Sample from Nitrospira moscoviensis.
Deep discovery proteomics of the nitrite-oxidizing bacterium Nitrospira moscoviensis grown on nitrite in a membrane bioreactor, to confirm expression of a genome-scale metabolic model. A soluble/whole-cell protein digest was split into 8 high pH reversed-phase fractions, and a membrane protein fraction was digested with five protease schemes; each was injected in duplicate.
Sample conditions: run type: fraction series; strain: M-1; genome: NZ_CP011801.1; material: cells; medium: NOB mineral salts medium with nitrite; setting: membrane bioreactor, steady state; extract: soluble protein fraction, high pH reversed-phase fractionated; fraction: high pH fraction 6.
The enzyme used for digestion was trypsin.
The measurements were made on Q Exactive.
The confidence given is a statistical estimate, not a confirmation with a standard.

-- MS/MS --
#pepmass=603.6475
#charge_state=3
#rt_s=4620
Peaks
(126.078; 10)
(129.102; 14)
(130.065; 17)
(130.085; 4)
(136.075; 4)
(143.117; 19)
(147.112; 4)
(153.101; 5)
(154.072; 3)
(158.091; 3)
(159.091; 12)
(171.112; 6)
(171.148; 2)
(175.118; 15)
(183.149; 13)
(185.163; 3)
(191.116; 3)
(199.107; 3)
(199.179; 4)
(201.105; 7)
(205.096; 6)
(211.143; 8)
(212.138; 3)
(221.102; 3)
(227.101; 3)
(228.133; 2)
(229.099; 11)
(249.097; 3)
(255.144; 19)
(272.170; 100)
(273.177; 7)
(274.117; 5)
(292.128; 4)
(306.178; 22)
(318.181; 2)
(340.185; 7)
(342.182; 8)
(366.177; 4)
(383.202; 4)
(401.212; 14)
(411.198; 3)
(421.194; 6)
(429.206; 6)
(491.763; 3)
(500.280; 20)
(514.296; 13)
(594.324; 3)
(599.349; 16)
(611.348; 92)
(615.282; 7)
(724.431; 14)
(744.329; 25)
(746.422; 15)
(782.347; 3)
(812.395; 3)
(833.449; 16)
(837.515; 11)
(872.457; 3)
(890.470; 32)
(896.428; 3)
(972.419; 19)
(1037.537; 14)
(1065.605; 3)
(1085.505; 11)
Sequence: KAGGDWEPMLLPIEPR
Posterior probability: 99%
Close rivals: none in contention
Modifications: none
Share of listed intensity explained: 63%
Cleavages seen: 11 of 15
From protein: Uncharacterized protein (NITMOv2_0580, A0A0K2G7S0)
Protein positions: 5-20
Precursor neutral mass: 1807.921 Da
Stretches of unproven order: K1-D5
Peak assignments:
y2	272.170
y5	611.348
b7	744.329
y5++	306.178
b9	972.419
y2-NH3	255.144
y1	175.118
y6	724.431
y3	401.212
y4	514.296
internal LP-CO	183.149
immonium W	159.091
b10	1085.505
y7	837.515
internal PM	229.099
internal PML	342.182
internal LP	211.143
internal PM-CO	201.105
b6	615.282
internal PIE	340.185
b5	429.206
b8++	421.194
y3-H2O	383.202
y9	1065.605
y5-NH3	594.324
internal EP	227.101
y1-NH3	158.091
b5-H2O	411.198
internal EP-CO	199.107